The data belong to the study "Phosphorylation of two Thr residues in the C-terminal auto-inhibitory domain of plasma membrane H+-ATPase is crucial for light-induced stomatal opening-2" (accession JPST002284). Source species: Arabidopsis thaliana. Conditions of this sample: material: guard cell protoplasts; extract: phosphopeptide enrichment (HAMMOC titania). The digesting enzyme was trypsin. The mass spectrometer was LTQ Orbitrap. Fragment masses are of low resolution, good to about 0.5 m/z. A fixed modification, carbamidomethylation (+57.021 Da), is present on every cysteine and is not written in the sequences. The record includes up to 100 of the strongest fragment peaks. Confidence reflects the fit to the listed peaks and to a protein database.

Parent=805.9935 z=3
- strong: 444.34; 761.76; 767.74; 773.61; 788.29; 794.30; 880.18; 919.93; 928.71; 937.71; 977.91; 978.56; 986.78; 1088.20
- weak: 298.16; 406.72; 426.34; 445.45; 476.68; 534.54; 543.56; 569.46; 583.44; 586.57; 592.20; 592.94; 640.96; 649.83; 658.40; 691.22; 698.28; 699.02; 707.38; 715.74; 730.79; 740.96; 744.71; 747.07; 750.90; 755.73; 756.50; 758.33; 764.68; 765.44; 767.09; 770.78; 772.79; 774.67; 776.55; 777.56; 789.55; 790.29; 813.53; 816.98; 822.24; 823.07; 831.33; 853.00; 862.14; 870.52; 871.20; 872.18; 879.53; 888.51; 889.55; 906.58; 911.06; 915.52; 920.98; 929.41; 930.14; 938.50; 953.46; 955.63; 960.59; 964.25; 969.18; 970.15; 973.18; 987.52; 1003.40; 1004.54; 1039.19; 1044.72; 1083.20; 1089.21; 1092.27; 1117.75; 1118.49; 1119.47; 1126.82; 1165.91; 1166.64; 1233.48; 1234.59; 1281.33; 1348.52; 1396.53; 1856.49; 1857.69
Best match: QLS(+79.97)TREDGTDDDDDDDVPISK
Posterior probability: 60%
Other candidates: QLSTREDGT(+79.97)DDDDDDDVPISK (prob. 25%); QLST(+79.97)REDGTDDDDDDDVPISK (prob. 10%)
Measured neutral mass: 2414.959 Da
Assignments for the first candidate: y4 = 444.34; y9 = 1003.40; y10 +D = 1118.49; y11 +D = 1233.48; y19^2+ = 1088.20; b11^2+ = 649.83; b12^2+ +D = 707.38; b15^2+ +DDD = 880.18; b16^2+ +D = 937.71; b19^2+ +VPI = 1092.27; y8-H2O = 870.52; y19-H3PO4^2+ = 1039.19; b7-H3PO4^2+ = 406.72; b10-NH3 = 1166.64; b10-H2O^2+ = 583.44; b11-H2O^2+ = 640.96; b14-H2O^2+ = 813.53; b16-H2O^2+ = 928.71; b17-H2O^2+ = 977.91; b19-H2O^2+ = 1083.20; b18-H3PO4^2+ or b17^2+ = 986.78; y4 isotope = 445.45; y10 isotope = 1119.47; y11 isotope = 1234.59